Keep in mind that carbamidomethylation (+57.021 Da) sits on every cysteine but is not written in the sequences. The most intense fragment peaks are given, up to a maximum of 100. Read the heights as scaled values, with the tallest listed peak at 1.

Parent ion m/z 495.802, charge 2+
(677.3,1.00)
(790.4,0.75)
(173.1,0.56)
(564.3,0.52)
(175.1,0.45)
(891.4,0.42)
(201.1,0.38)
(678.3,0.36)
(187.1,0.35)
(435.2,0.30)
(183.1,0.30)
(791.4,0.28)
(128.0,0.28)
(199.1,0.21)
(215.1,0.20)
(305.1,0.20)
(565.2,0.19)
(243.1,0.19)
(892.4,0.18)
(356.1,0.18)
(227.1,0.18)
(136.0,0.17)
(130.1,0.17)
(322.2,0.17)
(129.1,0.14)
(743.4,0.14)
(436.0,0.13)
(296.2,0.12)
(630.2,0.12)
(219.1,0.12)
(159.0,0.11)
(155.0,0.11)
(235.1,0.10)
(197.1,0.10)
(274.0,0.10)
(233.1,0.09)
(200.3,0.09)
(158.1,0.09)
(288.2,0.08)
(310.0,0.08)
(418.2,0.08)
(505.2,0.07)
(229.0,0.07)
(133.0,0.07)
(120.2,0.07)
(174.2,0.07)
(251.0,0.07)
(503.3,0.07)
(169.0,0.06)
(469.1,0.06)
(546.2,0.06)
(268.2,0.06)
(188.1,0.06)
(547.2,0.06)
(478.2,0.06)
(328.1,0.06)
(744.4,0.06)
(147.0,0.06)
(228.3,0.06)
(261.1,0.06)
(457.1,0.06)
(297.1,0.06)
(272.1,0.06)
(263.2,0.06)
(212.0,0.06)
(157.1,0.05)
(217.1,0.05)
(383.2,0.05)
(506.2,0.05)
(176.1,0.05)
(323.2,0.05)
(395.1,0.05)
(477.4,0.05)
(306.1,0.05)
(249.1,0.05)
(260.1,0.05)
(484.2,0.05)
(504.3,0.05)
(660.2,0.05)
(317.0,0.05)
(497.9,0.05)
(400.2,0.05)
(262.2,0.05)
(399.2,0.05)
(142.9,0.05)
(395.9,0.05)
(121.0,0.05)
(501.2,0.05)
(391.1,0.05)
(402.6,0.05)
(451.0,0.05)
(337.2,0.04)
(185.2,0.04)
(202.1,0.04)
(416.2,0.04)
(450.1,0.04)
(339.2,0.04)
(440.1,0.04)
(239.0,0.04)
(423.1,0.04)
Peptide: VTILELFR
Estimated probability: 70%
Alternatives: ISLIQ[Deamidated]IFR (20%)
The fragments do not clearly separate these candidates.
Measured neutral mass: 989.589 Da
Marked peaks (best match): 157.1 is y(1)-H2O, 158.1 is y(1)-NH3, 173.1 is a(2), 175.1 is y(1), 183.1 is b(2)-H2O, 201.1 is b(2), 296.2 is b(3)-H2O, 305.1 is y(2)-NH3, 322.2 is y(2), 399.2 is a(4), 418.2 is y(3)-NH3, 435.2 is y(3), 546.2 is y(4)-H2O, 564.3 is y(4), 565.2 is y(4) 13C, 677.3 is y(5), 678.3 is y(5) 13C, 790.4 is y(6), 791.4 is y(6) 13C, 891.4 is y(7), 892.4 is y(7) 13C

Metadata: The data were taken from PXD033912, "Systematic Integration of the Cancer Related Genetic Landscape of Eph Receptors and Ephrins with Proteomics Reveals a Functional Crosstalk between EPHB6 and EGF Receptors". Taxon: Homo sapiens. Tetracycline-induced Flp-In T-REx HEK293 cells, biotin 24 h, RIPA lysis, streptavidin pulldown, acid elution, SCX spin-tip trypsin digestion, StageTip C18 cleanup; nanoLC C18 90 min gradient, Orbitrap Fusion DDA, HCD, ion trap MS2. Sample conditions: strain: HEK293 Flp-In T-REx; material: cells; extract: streptavidin pulldown (BioID). Mass spectrometer used: Orbitrap Fusion. Fragments were measured at unit resolution, so match them within 0.5 m/z.